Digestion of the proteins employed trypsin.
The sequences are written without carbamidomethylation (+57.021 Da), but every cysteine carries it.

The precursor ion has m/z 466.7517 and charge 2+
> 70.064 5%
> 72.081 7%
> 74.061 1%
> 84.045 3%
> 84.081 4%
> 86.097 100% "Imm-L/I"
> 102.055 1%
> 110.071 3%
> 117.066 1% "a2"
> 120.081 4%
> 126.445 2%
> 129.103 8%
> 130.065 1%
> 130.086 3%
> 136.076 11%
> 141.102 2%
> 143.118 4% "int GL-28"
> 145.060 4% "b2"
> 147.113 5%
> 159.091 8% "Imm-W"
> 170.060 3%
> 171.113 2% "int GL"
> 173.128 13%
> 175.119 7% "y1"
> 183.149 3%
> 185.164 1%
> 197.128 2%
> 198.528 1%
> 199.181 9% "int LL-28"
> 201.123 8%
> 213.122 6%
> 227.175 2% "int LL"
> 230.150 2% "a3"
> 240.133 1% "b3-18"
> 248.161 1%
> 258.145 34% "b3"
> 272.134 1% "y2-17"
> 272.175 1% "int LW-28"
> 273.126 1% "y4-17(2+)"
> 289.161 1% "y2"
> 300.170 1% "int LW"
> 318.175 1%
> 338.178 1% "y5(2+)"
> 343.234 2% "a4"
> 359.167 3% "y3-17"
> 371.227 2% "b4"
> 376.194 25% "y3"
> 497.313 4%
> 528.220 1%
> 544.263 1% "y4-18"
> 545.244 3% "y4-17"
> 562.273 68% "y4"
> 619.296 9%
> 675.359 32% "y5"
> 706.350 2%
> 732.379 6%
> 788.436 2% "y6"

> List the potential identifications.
{"SGLLWSNR": "99%"}